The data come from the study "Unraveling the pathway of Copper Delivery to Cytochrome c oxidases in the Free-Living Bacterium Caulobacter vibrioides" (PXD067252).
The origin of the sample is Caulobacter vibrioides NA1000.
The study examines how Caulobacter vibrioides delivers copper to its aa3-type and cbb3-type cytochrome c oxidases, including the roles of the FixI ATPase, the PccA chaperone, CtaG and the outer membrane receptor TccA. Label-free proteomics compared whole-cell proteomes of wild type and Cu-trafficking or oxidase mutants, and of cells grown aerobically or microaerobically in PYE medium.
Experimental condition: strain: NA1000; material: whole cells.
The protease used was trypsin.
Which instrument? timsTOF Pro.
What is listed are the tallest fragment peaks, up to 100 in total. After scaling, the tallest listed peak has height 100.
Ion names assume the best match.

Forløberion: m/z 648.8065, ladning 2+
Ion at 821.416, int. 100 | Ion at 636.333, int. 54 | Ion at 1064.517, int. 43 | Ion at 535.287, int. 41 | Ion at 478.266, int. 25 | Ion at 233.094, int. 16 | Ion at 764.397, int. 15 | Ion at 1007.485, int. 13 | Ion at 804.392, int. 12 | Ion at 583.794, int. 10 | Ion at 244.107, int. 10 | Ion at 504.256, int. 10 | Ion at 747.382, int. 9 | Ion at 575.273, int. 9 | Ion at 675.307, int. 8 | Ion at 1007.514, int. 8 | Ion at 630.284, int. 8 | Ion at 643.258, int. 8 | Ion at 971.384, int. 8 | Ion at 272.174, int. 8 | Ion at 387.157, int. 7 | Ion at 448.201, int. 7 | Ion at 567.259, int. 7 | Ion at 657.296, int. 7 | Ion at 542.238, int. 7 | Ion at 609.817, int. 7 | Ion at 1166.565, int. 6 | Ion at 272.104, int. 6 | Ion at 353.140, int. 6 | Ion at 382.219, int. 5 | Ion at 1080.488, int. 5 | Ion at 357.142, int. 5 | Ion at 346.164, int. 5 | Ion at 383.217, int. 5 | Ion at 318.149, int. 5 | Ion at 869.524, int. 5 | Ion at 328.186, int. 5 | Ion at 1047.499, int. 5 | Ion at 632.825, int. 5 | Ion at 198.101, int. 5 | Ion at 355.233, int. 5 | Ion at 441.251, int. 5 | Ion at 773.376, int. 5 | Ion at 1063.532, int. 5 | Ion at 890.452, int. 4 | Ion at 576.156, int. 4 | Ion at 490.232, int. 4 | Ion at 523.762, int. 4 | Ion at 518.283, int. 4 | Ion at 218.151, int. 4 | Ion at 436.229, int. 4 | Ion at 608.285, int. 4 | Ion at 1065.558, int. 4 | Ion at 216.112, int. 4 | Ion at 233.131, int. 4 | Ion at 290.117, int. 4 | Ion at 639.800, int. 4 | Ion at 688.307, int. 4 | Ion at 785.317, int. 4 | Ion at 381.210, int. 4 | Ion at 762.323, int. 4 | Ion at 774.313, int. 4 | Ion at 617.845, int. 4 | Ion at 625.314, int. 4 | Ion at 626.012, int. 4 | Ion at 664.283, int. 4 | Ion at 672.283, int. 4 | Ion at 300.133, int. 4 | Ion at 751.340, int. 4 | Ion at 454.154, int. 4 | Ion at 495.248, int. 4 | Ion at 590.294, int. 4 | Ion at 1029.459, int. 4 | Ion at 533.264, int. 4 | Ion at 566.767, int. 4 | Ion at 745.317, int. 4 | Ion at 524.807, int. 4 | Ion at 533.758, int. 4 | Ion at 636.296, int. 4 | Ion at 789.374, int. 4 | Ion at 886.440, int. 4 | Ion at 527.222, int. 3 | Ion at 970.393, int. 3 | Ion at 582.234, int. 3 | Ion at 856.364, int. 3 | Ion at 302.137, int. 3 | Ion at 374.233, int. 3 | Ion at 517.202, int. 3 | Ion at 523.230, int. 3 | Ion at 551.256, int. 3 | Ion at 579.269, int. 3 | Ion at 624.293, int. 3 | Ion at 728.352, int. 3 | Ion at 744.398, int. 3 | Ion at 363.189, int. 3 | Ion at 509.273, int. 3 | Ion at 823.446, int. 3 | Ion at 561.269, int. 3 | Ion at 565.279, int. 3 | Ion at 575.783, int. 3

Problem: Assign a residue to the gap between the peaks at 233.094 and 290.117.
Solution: The difference is 57.023, which corresponds to glycine (G), residue mass 57.021.

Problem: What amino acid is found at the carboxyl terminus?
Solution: K (lysine).

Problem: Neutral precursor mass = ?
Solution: Taking the proton mass 1.00728 off the m/z and then multiplying by 2 gives 1295.598 Da.

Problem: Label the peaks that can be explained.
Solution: 216.112 (int GW-CO) | 218.151 (y2) | 233.094 (b2) | 244.107 (int GW) | 272.104 (b3-H2O) | 290.117 (b3) | 381.210 (y3) | 478.266 (y4) | 495.248 (y9-H2O^2+) | 504.256 (y9^2+) | 523.762 (y10-H2O^2+) | 535.287 (y5) | 636.333 (y6) | 639.800 (precursor-H2O^2+) | 643.258 (b6-H2O) | 762.323 (b7) | 764.397 (y7) | 804.392 (y8-NH3) | 821.416 (y8) | 1007.485 (y9) | 1047.499 (y10-NH3) | 1064.517 (y10)

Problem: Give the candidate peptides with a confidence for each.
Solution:
1. MTGWGQTGPYAK: almost certain

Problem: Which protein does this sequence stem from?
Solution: Alpha-methylacyl-CoA racemase (CCNA_01917, A0A0H3C7Q8), residues 112 to 123.

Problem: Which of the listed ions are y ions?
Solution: y2, y3, y4, y5, y6, y7, y8, y9 and y10.